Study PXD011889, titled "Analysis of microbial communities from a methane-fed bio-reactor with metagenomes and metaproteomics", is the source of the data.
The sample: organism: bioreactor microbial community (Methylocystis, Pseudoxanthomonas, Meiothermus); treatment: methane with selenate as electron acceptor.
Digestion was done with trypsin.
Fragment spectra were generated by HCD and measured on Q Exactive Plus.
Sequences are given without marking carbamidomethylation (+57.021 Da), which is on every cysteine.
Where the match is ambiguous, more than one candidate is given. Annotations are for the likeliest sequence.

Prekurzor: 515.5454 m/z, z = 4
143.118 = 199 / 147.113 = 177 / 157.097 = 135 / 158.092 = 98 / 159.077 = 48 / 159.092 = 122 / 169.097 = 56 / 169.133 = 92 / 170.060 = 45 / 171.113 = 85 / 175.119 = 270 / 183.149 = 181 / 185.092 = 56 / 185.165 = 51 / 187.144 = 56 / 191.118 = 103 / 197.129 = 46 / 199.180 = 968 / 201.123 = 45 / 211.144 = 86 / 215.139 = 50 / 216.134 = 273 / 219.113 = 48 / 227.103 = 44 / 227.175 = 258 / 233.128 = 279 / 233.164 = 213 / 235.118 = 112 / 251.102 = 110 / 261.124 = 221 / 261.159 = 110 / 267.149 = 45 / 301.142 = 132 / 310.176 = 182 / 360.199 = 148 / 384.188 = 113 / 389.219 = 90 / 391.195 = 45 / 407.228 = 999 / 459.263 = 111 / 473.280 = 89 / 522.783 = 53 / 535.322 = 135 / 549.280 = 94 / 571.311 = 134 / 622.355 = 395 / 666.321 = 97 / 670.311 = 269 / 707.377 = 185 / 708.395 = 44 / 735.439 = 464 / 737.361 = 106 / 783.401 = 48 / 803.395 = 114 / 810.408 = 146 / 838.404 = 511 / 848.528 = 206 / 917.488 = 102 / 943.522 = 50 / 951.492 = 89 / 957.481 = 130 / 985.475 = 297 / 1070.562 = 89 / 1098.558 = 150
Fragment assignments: 147.113 -> y1, 310.176 -> y2, 407.228 -> y3, 535.322 -> y4, 622.355 -> y5, 735.439 -> y6, 848.528 -> y7, 227.175 -> b2, 389.219 -> y3-H2O, 199.180 -> a2
Sequence: LLTGERPEPAFLISKPYK
Reliability: strong
PTMs: none; Chemical formula: C97H155N23O26; Calculated monoisotopic mass: 2058.1514 Da; Mass error: +0.5 ppm; Intensity explained: 37%; Bonds covered: 8 of 17; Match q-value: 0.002; Measured neutral mass: 2058.152 Da; Residues the ladder does not order: T3-F11